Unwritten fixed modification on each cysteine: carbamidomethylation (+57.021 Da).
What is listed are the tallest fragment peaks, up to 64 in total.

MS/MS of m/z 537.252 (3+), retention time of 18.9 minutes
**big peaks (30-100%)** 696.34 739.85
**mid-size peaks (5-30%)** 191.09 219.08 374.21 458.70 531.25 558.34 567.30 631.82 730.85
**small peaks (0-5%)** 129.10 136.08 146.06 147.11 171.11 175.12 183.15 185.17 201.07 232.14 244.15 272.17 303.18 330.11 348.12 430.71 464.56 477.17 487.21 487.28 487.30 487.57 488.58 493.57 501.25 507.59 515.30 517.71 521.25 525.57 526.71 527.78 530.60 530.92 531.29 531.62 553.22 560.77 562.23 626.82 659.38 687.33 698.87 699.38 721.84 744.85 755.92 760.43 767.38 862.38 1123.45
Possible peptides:
1. MSEECGRTTALAAGR (99%)
Molecular formula: C62H108N22O24S2
Matched intensity: 80%
Backbone bonds with an ion: 13 of 14
Order not fixed by the main ion series: G6-R7
Peaks accounted for:
175.12 → y1
191.09 → a2
201.07 → b2-H2O
219.08 → b2
232.14 → y2
244.15 → y5++
303.18 → y3
330.11 → b3-H2O
348.12 → b3
374.21 → y4
464.56 → y13+++
477.17 → b4
487.28 → y10++
487.30 → y5
493.57 → y14+++
517.71 → b9-H2O++
526.71 → b9++
531.25 → precursor-H2O+++
553.22 → b10-H2O++
558.34 → y6
562.23 → b10++
567.30 → y11++
631.82 → y12++
659.38 → y7
687.33 → y13-H2O++
696.34 → y13++
730.85 → y14-H2O++
739.85 → y14++
760.43 → y8
1123.45 → b10

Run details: Sample conditions: run type: standard. The method of fragmentation was HCD. Material: synthetic peptides.